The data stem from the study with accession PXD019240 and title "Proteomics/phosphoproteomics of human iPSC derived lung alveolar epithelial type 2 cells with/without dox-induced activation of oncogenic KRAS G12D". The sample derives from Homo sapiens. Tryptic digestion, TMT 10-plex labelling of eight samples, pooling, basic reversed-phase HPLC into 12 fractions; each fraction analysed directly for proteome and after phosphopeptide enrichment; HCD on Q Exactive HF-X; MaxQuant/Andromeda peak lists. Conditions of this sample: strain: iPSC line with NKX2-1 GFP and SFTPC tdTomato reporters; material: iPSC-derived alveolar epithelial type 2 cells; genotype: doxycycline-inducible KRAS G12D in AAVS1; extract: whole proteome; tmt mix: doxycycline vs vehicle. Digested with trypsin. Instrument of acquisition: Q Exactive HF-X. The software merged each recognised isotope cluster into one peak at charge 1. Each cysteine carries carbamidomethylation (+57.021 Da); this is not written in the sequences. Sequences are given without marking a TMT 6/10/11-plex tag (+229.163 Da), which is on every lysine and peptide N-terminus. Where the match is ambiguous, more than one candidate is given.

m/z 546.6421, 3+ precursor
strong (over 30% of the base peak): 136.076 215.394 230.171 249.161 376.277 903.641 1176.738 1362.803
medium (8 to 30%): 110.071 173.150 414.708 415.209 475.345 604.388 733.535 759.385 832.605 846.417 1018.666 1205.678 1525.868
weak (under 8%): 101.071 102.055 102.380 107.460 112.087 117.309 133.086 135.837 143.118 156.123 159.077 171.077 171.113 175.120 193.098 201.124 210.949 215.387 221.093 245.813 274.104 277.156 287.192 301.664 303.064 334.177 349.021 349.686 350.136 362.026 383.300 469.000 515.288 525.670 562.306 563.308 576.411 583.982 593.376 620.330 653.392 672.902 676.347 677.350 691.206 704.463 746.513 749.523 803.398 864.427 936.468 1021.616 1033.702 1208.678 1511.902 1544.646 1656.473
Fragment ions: 376.277 (y1), 475.345 (y2), 604.388 (y3), 562.306 (b4), 676.347 (b6), 864.427 (b8), 759.385 (b7-H2O), 846.417 (b8-H2O), 102.055 (imm. E), 230.171 (intact tag)
Candidate: SSSAGGTSAVEVK, probability 0.90
Modified residues: only the fixed ones | Molecular formula: C63[13C]8H122N16[15N]2O25 | Precursor mass error: +0.4 ppm | Intensity explained: 23% | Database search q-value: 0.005 | Protein: DNA-binding protein RFX7 (RFX7, Q2KHR2) | Location: 526-538 | Species: Homo sapiens